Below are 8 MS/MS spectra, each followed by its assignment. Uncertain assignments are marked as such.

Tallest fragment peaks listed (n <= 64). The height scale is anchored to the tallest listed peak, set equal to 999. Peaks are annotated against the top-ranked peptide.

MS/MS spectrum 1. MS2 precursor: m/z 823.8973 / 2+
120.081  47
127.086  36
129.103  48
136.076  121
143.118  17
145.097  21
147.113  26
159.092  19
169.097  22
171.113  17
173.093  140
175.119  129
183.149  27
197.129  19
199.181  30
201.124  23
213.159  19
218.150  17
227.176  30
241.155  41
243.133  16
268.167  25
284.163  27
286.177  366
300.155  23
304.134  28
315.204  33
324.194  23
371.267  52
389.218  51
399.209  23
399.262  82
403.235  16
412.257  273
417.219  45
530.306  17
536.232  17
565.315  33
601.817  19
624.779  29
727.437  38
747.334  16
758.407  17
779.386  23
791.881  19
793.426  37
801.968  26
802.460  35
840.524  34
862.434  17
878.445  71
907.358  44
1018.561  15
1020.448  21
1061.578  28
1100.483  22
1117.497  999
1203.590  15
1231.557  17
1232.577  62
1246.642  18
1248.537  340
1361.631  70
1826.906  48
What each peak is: 175.119: y1; 389.218: y3; 747.334: y6; 907.358: y7; 1020.448: y8; 1117.497: y9; 1248.537: y10; 624.779: y10++; 1361.631: y11; 173.093: b2; 286.177: b3; 399.262: b4; 530.306: b5; 1100.483: y9-NH3; 268.167: b3-H2O; 145.097: a2; 371.267: a4; 199.181: int. LI-CO; 227.176: int. LI
Rank 1: TALIMPIC[+57.0215]NEDVDR
Certainty: 99%
Other candidates: none in contention
Matched intensity: 61%

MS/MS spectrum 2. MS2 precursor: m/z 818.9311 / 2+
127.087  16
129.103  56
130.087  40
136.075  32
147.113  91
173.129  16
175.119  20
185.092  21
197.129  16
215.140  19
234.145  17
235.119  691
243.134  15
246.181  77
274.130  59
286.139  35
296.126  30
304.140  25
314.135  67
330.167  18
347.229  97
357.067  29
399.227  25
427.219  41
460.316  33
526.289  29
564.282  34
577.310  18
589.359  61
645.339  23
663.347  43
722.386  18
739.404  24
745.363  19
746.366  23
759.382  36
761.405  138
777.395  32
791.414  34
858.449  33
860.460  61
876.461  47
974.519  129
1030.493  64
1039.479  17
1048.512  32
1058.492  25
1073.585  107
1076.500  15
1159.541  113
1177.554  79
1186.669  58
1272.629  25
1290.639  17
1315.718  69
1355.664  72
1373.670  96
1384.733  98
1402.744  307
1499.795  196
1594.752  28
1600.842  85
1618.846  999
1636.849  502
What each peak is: 147.113: y1; 246.181: y2; 347.229: y3; 460.316: y4; 589.359: y5; 761.405: y7; 974.519: y9; 1073.585: y10; 1186.669: y11; 1315.718: y12; 1402.744: y13; 1499.795: y14; 235.119: b2; 564.282: b5; 663.347: b6; 777.395: b7; 876.461: b8; 1048.512: b10; 1177.554: b11; 1290.639: b12; 129.103: y1-H2O; 130.087: y1-NH3; 1384.733: y13-H2O; 304.140: b3-H2O; 645.339: b6-H2O; 759.382: b7-H2O; 858.449: b8-H2O; 1030.493: b10-H2O; 1159.541: b11-H2O; 1272.629: b12-H2O; 1373.670: b13-H2O; 1636.849: prec; 185.092: int. PS; 197.129: int. IT-H2O; 215.140: int. IT; 243.134: int. EI; 296.126: int. PSE-H2O; 314.135: int. PSE; 330.167: int. SEI; 427.219: int. PSEI; 526.289: int. PSEIV
Rank 1: HPSEIVNVGDEITVK
Certainty: 99%
Other candidates: none in contention
Matched intensity: 69%

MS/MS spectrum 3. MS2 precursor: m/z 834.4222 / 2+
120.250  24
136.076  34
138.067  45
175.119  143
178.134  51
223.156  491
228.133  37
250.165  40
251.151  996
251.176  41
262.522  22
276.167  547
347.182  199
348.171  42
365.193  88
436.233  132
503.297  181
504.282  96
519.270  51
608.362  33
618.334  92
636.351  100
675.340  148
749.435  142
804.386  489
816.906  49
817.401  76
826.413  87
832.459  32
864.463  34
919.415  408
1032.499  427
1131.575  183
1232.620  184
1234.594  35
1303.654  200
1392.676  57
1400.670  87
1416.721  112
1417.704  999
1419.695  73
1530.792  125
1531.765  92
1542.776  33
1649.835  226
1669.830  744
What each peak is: 1303.654: y11; 1417.704: y12; 1530.792: y13; 251.151: b2; 365.193: b3; 1400.670: y12-NH3; 347.182: b3-H2O; 348.171: b3-NH3; 749.435: b6-H2O; 223.156: a2; 136.076: Imm-Y
Rank 1: HLNFRVGM[+15.9949]STAYQK
Certainty: 60%
Other candidates: none in contention

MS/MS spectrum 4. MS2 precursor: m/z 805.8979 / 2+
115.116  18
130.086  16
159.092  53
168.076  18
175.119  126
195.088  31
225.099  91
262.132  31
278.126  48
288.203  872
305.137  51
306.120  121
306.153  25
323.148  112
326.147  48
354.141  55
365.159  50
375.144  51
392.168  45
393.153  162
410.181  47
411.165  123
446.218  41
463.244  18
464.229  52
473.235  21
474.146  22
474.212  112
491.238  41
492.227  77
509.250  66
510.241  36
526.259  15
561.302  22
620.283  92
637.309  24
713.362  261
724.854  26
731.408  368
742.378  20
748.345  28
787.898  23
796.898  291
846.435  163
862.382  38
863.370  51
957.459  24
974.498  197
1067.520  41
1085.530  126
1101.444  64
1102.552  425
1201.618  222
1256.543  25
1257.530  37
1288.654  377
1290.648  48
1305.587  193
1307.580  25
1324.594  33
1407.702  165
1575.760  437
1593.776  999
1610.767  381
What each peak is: 175.119: y1; 288.203: y2; 561.302: y5; 731.408: y7; 846.435: y8; 974.498: y9; 1102.552: y10; 1201.618: y11; 1288.654: y12; 713.362: y13++; 323.148: b3; 410.181: b4; 509.250: b5; 637.309: b6; 957.459: y9-NH3; 1085.530: y10-NH3; 1407.702: y13-H2O; 168.076: b2-H2O; 305.137: b3-H2O; 306.120: b3-NH3; 392.168: b4-H2O; 393.153: b4-NH3; 491.238: b5-H2O; 492.227: b5-NH3; 620.283: b6-NH3; 748.345: b7-NH3; 862.382: b8-H2O; 863.370: b8-NH3; 1305.587: b13-H2O; 796.898: prec-H2O++; 195.088: int. GH; 225.099: int. HS
Rank 1: QGHSVQQDGLTGDLR
Certainty: 99%
Other candidates: none in contention
Matched intensity: 62%

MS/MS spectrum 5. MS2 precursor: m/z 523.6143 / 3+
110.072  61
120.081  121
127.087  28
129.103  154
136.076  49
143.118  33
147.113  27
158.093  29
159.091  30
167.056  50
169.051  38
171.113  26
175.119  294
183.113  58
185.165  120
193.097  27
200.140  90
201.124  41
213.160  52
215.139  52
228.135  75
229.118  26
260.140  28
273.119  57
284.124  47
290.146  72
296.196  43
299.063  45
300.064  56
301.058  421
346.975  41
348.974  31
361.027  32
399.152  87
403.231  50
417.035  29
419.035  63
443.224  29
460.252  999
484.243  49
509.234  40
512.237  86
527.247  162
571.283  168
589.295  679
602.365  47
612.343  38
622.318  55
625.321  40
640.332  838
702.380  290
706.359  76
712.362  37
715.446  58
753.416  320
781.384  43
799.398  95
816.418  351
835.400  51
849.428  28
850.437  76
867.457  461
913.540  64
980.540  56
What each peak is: 175.119: y1; 290.146: y2; 403.231: y3; 460.252: y4; 589.295: y5; 702.380: y6; 816.418: y7; 527.247: b5; 640.332: b6; 753.416: b7; 867.457: b8; 980.540: b9; 158.093: y1-NH3; 273.119: y2-NH3; 443.224: y4-NH3; 571.283: y5-H2O; 799.398: y7-NH3; 712.362: y13-NH3++; 509.234: b5-H2O; 622.318: b6-H2O; 850.437: b8-NH3; 143.118: int. GL-CO; 171.113: int. GL; 200.140: int. LN-CO; 201.124: int. DL-CO; 228.135: int. LN; 229.118: int. DL; 284.124: int. PAD; 399.152: int. PADD; 512.237: int. PADDL; 625.321: int. PADDLL
Rank 1: KPADDLLNLEGLDR
Certainty: 98%
Other candidates: none in contention
Matched intensity: 73%

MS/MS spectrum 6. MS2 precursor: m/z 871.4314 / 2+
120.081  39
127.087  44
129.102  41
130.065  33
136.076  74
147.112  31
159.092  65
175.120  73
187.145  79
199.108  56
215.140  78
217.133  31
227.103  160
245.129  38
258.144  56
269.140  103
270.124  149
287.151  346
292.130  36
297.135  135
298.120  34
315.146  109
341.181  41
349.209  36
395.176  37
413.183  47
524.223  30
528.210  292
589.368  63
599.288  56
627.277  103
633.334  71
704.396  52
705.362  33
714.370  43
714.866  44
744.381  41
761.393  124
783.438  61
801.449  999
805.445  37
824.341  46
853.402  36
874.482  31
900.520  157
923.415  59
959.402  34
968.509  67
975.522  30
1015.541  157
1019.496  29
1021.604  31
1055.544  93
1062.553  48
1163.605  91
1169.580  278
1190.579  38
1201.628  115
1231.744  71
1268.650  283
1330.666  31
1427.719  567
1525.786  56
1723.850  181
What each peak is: 147.112: y1; 349.209: y3; 704.396: y7; 801.449: y8; 900.520: y9; 1015.541: y10; 1201.628: y11; 1330.666: y12; 1427.719: y13; 714.370: y13++; 315.146: b2; 129.102: y1-H2O; 783.438: y8-H2O; 705.362: y13-H2O++; 297.135: b2-H2O; 298.120: b2-NH3; 395.176: b3-NH3; 824.341: b6-H2O; 923.415: b7-H2O; 287.151: a2; 187.145: int. LT-CO; 199.108: int. PE-CO; 215.140: int. LT; 227.103: int. PE; 413.183: int. WPE; 528.210: int. PEWD; 627.277: int. PEWDV; 159.092: Imm-W; 714.866: y13++ M+1
Rank 1: QWPEWDVPGGQLTTK
Certainty: 99%
Other candidates: none in contention
Matched intensity: 61%

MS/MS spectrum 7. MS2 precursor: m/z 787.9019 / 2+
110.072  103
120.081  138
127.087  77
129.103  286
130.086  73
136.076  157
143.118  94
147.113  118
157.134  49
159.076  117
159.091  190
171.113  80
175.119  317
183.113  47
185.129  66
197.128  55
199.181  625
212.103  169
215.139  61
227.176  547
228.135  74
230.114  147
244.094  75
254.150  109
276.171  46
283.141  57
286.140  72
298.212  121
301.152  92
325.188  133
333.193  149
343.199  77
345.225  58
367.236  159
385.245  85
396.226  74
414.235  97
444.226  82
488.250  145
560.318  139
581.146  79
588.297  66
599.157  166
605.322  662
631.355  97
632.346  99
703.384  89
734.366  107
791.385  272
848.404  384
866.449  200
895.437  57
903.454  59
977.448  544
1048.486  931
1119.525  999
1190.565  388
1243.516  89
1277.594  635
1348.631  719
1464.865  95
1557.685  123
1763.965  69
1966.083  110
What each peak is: 175.119: y1; 605.322: y4; 734.366: y5; 848.404: y6; 977.448: y7; 1048.486: y8; 1119.525: y9; 1190.565: y10; 1277.594: y11; 1348.631: y12; 227.176: b2; 298.212: b3; 385.245: b4; 588.297: y4-NH3; 367.236: b4-H2O; 199.181: a2; 157.134: int. LA-CO; 159.076: int. AS; 185.129: int. LA; 212.103: int. ASA-H2O; 230.114: int. ASA; 244.094: int. EN; 301.152: int. ASAA; 343.199: int. LASA; 120.081: Imm-F; 159.091: Imm-W
Rank 1: LLASAAAENEPFWR
Certainty: 99%
Other candidates: none in contention
Matched intensity: 68%

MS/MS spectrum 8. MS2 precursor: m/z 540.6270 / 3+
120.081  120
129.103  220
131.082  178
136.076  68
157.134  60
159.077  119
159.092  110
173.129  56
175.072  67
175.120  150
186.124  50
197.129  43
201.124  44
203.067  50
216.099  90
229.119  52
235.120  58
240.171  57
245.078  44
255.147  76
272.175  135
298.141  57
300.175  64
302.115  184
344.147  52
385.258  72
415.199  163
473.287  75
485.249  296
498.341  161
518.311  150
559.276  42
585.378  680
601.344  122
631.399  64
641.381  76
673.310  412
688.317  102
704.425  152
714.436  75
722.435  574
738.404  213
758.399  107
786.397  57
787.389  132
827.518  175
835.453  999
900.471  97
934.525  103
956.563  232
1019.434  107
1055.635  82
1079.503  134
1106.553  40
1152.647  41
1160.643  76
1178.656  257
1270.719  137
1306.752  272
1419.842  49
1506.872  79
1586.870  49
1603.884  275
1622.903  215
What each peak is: 175.120: y1; 473.287: y4; 601.344: y5; 738.404: y6; 835.453: y7; 934.525: y8; 159.077: b2; 131.082: a2; 415.199: int. LDW; 159.092: Imm-W
Rank 1: SALDWLVPHQANLR
Certainty: 99%
Other candidates: none in contention
Matched intensity: 24%

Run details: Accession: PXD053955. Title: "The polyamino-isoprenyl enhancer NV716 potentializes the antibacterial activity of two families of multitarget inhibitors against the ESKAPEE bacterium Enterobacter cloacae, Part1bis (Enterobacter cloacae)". This sample is of Enterobacter cloacae origin. Proteins were subjected to digestion with trypsin. The instrument used was Q Exactive Plus. Multiply charged fragments may be listed at their singly charged m/z, since the data were charge-deconvoluted.